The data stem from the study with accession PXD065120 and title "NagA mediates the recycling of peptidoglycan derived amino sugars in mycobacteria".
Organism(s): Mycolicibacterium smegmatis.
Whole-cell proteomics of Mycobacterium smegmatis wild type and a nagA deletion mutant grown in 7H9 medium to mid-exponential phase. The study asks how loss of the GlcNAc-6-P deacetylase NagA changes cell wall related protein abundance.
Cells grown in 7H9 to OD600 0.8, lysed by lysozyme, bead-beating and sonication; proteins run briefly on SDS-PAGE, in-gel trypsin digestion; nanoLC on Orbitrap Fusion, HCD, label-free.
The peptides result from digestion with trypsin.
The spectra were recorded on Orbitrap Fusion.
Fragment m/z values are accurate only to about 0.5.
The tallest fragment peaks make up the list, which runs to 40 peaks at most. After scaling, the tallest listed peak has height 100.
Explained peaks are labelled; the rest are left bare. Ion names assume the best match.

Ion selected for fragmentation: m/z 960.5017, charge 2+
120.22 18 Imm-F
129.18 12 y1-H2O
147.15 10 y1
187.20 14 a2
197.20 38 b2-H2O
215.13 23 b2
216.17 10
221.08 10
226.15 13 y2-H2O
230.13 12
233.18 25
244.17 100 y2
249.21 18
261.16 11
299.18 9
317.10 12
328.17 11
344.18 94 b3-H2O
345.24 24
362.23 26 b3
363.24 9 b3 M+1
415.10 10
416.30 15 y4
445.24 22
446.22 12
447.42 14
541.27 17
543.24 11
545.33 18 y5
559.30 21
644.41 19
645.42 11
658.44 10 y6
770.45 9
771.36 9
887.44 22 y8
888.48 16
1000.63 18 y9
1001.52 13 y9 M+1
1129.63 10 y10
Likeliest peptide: ITFLTNTEITQIEGDPK [0.99]
Calculated monoisotopic mass: 1918.9888 Da; Precursor error: +0.0 ppm; Share of listed intensity explained: 60%; Bonds covered: 10 of 16; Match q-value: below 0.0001; From protein: Thioredoxin reductase (trxB, I7FW12); Position in protein: 198-214; Taxon: Mycolicibacterium smegmatis; Precursor neutral mass: 1918.989 Da; Stretches of unproven order: I1-T2, L4-T7, T10-Q11, G14-D15